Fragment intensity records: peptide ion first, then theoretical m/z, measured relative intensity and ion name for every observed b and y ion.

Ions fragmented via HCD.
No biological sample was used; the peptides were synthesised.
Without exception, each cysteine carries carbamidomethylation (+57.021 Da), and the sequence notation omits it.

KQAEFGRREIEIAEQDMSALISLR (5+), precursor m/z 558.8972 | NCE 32
175.119	154	y_1+
244.663	28	y_4++
288.203	72	y_2+
301.205	49	y_5++
375.235	451	y_3+
486.600	29	b_12+++
487.270	39	b_8++
488.319	681	y_4+
510.279	136	b_13+++
553.293	270	b_14+++
595.980	196	b_15+++
601.403	408	y_5+
608.333	19	b_10++
634.322	999	b_16+++
672.440	226	y_6+
672.855	43	b_11++
678.002	28	b_17+++
707.013	80	b_18+++
729.397	39	b_12++
759.472	362	y_7+
764.915	103	b_13++
829.436	182	b_14++
890.513	23	y_8+
893.466	66	b_15++
950.979	292	b_16++
1016.499	38	b_17++

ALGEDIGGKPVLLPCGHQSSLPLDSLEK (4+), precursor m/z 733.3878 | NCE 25
147.113	18	y_1+
185.128	208	b_2+
242.150	48	b_3+
276.155	22	y_2+
371.193	26	b_4+
389.239	7	y_3+
401.221	37	y_7++
476.271	53	y_4+
486.219	40	b_5+
519.285	11	b_11++
556.607	28	y_15+++
575.827	21	b_12++
591.298	11	y_5+
599.304	33	b_6+
656.325	8	b_7+
677.354	15	y_12++
697.370	39	y_19+++
704.383	11	y_6+
705.865	10	y_13++
740.068	12	y_20+++
778.083	103	y_22+++
785.880	11	y_14++
801.435	116	y_7+
815.777	86	y_23+++
834.406	457	y_15++
841.441	11	b_9+
854.120	142	y_24+++
890.949	78	y_16++
897.134	71	y_25+++
914.519	14	y_8+
916.141	999	y_26+++
947.491	56	y_17++
953.836	43	y_27+++
997.025	11	y_18++
1001.551	28	y_9+
1009.012	7	b_20++
1037.563	27	b_11+
1045.551	195	y_19++
1065.554	6	b_21++
1088.583	47	y_10+
1138.109	12	y_21++
1150.647	39	b_12+
1166.620	29	y_22++
1216.642	14	y_11+
1228.136	9	b_24++
1263.731	15	b_13+
1353.701	6	y_12+
1667.806	16	y_15+

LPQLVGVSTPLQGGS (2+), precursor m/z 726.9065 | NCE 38
106.050	137	y_1+
163.071	106	y_2+
211.144	325	b_2+
220.093	22	y_3+
339.203	999	b_3+
348.151	140	y_4+
452.287	297	b_4+
461.235	16	y_5+
551.355	192	b_5+
558.288	212	y_6+
608.377	213	b_6+
707.445	191	b_7+
794.477	33	b_8+
895.525	48	b_9+
992.578	16	b_10+
1105.662	11	b_11+

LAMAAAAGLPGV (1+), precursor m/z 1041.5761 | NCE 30
185.128	22	b_2+
272.160	635	y_3+
316.169	75	b_3+
385.245	98	y_4+
387.206	113	b_4+
458.243	253	b_5+
513.303	34	y_6+
529.280	317	b_6+
584.340	17	y_7+
600.317	185	b_7+
657.339	999	b_8+
770.423	214	b_9+

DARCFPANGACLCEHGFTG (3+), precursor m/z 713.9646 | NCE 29
177.087	632	y_2+
187.071	432	b_2+
374.166	386	b_6++
409.684	132	b_7++
495.217	989	b_9++
503.203	133	b_4+
518.236	327	y_5+
530.735	201	b_10++
650.271	999	b_5+
807.309	599	y_7+
818.361	580	b_7+
819.345	231	y_15++
908.869	161	b_16++
920.393	418	y_8+
932.404	376	b_8+
982.403	182	b_17++
989.426	327	b_9+
1060.463	379	b_10+
1080.424	697	y_9+
1151.461	140	y_10+

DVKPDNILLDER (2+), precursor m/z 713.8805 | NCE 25
175.119	34	y_1+
215.103	30	b_2+
304.162	371	y_2+
343.198	61	b_3+
419.188	33	y_3+
440.250	17	b_4+
532.273	34	y_4+
542.785	92	y_9++
555.277	34	b_5+
606.833	591	y_10++
645.357	67	y_5+
656.367	385	y_11++
669.320	8	b_6+
758.441	20	y_6+
782.404	24	b_7+
872.484	62	y_7+
895.488	9	b_8+
987.511	28	y_8+
1008.572	15	b_9+
1084.563	999	y_9+
1123.599	109	b_10+
1212.658	19	y_10+
1252.642	8	b_11+

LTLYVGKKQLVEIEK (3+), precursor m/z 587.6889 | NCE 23
215.139	572	b_2+
276.155	33	y_2+
328.223	43	b_3+
389.239	31	y_3+
429.750	40	y_7++
452.287	16	b_8++
491.286	68	b_4+
493.798	33	y_8++
516.316	675	b_9++
518.282	39	y_4+
557.845	28	y_9++
572.858	57	b_10++
586.356	395	y_10++
590.355	33	b_5+
617.350	72	y_5+
622.392	17	b_11++
635.890	450	y_11++
686.914	21	b_12++
717.422	719	y_12++
730.435	40	y_6+
743.456	10	b_13++
773.964	999	y_13++
775.471	8	b_7+
807.977	43	b_14++
824.488	326	y_14++
858.493	19	y_7+
903.566	24	b_8+
986.588	8	y_8+

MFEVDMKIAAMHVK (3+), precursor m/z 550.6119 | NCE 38
147.113	999	y_1+
246.181	257	y_2+
279.116	243	b_2+
383.240	360	y_3+
408.159	104	b_3+
514.281	220	y_4+
514.791	104	y_9++
585.318	366	y_5+
656.355	808	y_6+
686.360	99	y_12++
769.439	778	y_7+
897.534	302	y_8+
1028.574	92	y_9+
1136.548	91	b_10+
1143.601	122	y_10+